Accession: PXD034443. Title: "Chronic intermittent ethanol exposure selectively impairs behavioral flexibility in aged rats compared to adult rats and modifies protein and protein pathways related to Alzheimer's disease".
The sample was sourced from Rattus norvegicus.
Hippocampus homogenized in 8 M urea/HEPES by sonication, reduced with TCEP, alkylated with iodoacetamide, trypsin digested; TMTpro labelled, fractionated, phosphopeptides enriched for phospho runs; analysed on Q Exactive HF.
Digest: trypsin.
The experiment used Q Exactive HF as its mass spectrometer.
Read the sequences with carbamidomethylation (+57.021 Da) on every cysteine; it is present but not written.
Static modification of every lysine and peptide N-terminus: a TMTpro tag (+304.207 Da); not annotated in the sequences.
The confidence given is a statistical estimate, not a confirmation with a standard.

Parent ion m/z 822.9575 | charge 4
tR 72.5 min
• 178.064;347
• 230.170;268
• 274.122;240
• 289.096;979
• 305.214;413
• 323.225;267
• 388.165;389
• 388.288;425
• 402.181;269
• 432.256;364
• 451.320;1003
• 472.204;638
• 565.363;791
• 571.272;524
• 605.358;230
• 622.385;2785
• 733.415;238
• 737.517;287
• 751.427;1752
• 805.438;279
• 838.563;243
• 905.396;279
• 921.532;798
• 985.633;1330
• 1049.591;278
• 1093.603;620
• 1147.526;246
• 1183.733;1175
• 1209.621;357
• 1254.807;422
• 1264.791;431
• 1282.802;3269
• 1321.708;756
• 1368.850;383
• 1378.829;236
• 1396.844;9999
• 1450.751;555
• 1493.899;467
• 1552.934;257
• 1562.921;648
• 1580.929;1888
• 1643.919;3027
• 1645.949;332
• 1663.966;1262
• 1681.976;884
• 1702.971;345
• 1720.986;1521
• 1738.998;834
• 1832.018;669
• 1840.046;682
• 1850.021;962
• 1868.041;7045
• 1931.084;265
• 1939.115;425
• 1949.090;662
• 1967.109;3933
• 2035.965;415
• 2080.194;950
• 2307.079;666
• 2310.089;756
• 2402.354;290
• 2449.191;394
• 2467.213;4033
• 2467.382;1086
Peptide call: KTFPTVNPSTGEVICQVAEGNK
Confidence: near certain, 99%
Modified residues: only the fixed ones | Formula: C126[13C]21H241N31[15N]6O44S | Monoisotopic mass: 3287.8005 Da | Precursor mass error: +0.1 ppm | Share of listed intensity explained: 76% | Cleavages seen: 19 of 21 | Precursor neutral mass: 3287.801 Da
Matched peaks:
- internal IC, 274.122
- internal CQ, 289.096
- cleaved tag, 305.214
- internal CQV, 388.165
- internal ICQ, 402.181
- y1, 451.320
- internal PSTGE, 472.204
- y2, 565.363
- internal PSTGEV, 571.272
- y3-NH3, 605.358
- y3, 622.385
- y4-H2O, 733.415
- b1, 737.517
- y4, 751.427
- y5-NH3, 805.438
- b2, 838.563
- y6, 921.532
- b3, 985.633
- y7, 1049.591
- b5, 1183.733
- y8, 1209.621
- a6, 1254.807
- b6-H2O, 1264.791
- b6, 1282.802
- a7, 1368.850
- b7-H2O, 1378.829
- b7, 1396.844
- b8, 1493.899
- a9, 1552.934
- b9-H2O, 1562.921
- b9, 1580.929
- b10-H2O, 1663.966
- b10, 1681.976
- b11-H2O, 1720.986
- b11, 1738.998
- a12, 1840.046
- b12-H2O, 1850.021
- b12, 1868.041
- a13, 1939.115
- b13-H2O, 1949.090
- b13, 1967.109
- b14, 2080.194